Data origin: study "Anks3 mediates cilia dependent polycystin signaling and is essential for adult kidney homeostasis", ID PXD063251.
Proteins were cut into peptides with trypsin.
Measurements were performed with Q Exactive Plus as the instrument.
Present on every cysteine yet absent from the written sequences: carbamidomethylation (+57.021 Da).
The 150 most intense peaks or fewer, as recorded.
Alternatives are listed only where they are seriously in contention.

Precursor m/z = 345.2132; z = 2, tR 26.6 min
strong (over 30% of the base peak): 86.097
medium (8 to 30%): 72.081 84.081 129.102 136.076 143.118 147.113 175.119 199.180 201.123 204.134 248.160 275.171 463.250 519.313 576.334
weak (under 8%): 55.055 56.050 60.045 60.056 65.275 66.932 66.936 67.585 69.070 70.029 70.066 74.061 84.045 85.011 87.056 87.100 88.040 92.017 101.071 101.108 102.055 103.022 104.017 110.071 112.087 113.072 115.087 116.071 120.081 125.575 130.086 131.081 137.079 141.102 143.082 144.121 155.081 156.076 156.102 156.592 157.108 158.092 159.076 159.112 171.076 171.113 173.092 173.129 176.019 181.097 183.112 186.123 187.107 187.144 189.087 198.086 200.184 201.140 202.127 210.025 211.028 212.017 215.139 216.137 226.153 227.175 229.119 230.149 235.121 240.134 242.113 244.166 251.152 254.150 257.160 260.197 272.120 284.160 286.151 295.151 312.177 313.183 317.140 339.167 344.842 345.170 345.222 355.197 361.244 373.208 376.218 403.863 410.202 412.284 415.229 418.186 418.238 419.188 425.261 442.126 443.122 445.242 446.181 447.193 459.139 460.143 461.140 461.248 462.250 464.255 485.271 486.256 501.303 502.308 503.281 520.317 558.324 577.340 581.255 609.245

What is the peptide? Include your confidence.
#1 ILSTAGK (confidence 99%)

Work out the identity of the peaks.
86.097 -> immonium L/I, 199.180 -> a_2, 463.250 -> y_5, 201.123 -> internal LS, 204.134 -> y_2, 84.081 -> immonium K-NH3, 129.102 -> y_1-H2O, 147.113 -> y_1, 576.334 -> y_6, 275.171 -> y_3, 227.175 -> b_2, 130.086 -> y_1-NH3, 202.127 -> internal LS 13C, 376.218 -> y_4, 87.100 -> immonium L/I 13C, 464.255 -> y_5 13C, 74.061 -> immonium T, 186.123 -> y_2-H2O, 558.324 -> y_6-H2O, 373.208 -> internal LSTA, 60.045 -> immonium S, 171.076 -> internal ST-H2O, 183.112 -> internal LS-H2O, 200.184 -> a_2 13C, 189.087 -> internal ST, 445.242 -> y_5-H2O, 577.340 -> y_6 13C, 101.108 -> immonium K, 187.107 -> y_2-NH3, 173.129 -> internal LS-CO, 257.160 -> y_3-H2O, 173.092 -> internal TA, 155.081 -> internal TA-H2O

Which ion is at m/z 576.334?
That's y_6 at m/z 576.334, in other words the last 6 residues (LSTAGK), charge 1+.

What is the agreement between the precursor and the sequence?
-0.1 ppm, based on a calculated m/z of 345.2132.

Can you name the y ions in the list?
y1, y2, y3, y4, y5 and y6.